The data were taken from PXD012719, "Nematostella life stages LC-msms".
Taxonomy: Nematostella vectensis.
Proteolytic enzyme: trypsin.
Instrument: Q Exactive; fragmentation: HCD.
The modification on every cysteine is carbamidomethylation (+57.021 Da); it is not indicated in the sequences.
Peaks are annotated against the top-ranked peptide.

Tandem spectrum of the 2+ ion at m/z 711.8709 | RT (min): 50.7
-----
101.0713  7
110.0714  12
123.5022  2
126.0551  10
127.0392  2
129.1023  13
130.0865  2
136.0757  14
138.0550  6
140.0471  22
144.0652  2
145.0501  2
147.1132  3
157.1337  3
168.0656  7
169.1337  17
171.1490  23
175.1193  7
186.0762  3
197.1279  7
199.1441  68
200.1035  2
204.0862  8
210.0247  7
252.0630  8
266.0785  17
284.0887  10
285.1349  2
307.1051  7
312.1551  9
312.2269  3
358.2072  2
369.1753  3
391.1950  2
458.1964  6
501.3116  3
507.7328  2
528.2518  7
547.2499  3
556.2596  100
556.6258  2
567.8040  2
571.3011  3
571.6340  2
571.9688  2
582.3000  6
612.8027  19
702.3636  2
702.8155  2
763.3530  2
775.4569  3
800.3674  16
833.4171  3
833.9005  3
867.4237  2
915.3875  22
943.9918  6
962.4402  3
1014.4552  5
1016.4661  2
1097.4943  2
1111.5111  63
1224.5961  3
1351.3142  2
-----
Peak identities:
Q immonium 101.0713
H immonium 110.0714
internal PV-CO 169.1337
a2 171.1490
y1 175.1193
internal PV 197.1279
b2 199.1441
internal PVD 312.1551
b3 312.2269
internal PVDG 369.1753
y3 391.1950
y8^2 458.1964
y9^2 507.7328
y4 528.2518
y10-H2O^2 547.2499
y10^2 556.2596
y11^2 612.8027
y7 800.3674
y8 915.3875
y9 1014.4552
y10 1111.5111
y11 1224.5961
Peptide call: VVIPVDGSQHSER
Posterior probability: 99%
Also possible: nothing close
Elemental formula: C60H99N19O21; Mass error: +0.7 ppm; Explained intensity: 66%; Backbone bonds with an ion: 8 of 12; Protein: UspA domain-containing protein (NEMVEDRAFT_v1g236658, A7RUS8); Position in protein: 9-21; Order not shown by the fragments: G7-Q9, S11-E12